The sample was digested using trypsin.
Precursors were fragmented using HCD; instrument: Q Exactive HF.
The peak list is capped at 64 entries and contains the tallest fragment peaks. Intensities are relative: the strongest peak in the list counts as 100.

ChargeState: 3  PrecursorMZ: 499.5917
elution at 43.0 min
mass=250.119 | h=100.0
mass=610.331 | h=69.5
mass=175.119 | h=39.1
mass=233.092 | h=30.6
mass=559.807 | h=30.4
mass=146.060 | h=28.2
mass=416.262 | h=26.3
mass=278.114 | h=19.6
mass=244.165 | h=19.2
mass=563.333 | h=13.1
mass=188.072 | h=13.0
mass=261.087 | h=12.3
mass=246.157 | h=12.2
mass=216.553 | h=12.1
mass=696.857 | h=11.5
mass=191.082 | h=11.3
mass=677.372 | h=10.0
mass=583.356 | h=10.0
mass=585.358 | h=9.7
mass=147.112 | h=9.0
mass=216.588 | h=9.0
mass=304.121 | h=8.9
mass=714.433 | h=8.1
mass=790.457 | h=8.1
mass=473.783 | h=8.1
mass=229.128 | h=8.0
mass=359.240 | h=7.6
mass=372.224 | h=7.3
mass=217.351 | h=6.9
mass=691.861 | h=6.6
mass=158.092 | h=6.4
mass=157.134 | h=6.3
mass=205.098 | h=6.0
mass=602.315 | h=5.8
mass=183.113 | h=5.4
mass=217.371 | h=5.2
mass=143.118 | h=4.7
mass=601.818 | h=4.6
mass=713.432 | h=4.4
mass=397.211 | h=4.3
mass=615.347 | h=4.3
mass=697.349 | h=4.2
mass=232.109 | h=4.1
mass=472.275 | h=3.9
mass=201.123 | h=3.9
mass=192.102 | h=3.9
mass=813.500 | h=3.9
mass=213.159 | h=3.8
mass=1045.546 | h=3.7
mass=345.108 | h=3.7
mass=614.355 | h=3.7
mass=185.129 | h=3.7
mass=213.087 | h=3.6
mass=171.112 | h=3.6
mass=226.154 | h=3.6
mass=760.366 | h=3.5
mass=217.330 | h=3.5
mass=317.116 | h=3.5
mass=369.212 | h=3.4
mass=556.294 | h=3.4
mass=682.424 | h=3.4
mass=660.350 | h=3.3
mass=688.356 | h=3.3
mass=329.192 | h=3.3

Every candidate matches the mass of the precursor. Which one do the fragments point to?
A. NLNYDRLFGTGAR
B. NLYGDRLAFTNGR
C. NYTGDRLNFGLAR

C, which is NYTGDRLNFGLAR. Ion types: b and y; matched: 3 for A, 2 for B and 12 for C.

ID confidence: firm
Peak labels: y1 +R = 175.119; y2 +A = 246.157; y3 +L = 359.240; y4 +G = 416.262; y5 +F = 563.333; y6 +N = 677.372; y7 +L = 790.457; y8 2+ +R = 473.783; y10 2+ +GD = 559.807; y11 2+ +T = 610.331; y12 2+ +Y = 691.861; b2 +NY = 278.114; y1-NH3 = 158.092; y2-NH3 = 229.128; y6-NH3 = 660.350; y11-NH3 2+ = 601.818; b2-NH3 = 261.087; a2 = 250.119; internal-GL-CO = 143.118; internal-LA-CO = 157.134; internal-GL = 171.112; internal-LA = 185.129; internal-FG = 205.098; y11-NH3 2+ M+1 = 602.315